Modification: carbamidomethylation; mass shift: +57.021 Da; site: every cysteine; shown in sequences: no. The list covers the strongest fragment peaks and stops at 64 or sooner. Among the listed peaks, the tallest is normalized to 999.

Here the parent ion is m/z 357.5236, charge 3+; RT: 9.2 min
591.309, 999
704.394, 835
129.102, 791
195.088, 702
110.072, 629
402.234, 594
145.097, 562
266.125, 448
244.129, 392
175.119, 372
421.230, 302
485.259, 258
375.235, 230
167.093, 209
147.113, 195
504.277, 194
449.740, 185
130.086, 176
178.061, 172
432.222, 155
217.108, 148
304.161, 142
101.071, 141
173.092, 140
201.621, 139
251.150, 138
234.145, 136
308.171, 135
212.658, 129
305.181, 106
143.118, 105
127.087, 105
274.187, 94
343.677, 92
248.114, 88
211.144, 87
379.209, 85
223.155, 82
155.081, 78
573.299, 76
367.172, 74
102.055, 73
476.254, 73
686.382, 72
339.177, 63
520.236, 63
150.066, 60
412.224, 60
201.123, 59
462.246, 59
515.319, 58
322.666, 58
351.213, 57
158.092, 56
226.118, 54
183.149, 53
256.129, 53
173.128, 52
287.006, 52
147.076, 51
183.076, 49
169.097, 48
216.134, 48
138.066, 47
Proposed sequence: TAGHLSETVR
Posterior probability: 99%
Modified residues: none
Chemical formula: C44H75N15O16
Precursor mass error: -2.5 ppm
Bond coverage: 9 of 9
Order not fixed by the main ion series: none
Peak assignments: 591.309 -> y5 | 704.394 -> y6 | 195.088 -> internal GH | 110.072 -> immonium H | 145.097 -> a2 | 266.125 -> internal AGH | 244.129 -> y4-NH3++ | 175.119 -> y1 | 421.230 -> y7++ | 485.259 -> y9++ | 375.235 -> y3 | 167.093 -> internal GH-CO | 504.277 -> y4 | 449.740 -> y8++ | 173.092 -> b2 | 251.150 -> internal HL | 308.171 -> internal GHL | 274.187 -> y2 | 379.209 -> internal AGHL | 223.155 -> internal HL-CO | 155.081 -> b2-H2O | 573.299 -> y5-H2O | 367.172 -> b4 | 102.055 -> immonium E | 476.254 -> y9-H2O++ | 686.382 -> y6-H2O | 339.177 -> a4 | 412.224 -> y7-H2O++ | 201.123 -> internal LS | 462.246 -> b5-H2O | 158.092 -> y1-NH3 | 173.128 -> internal LS-CO

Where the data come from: This sample is of Legionella pneumophila origin. Peptides were generated by digestion with trypsin. These are HCD spectra acquired on Q Exactive.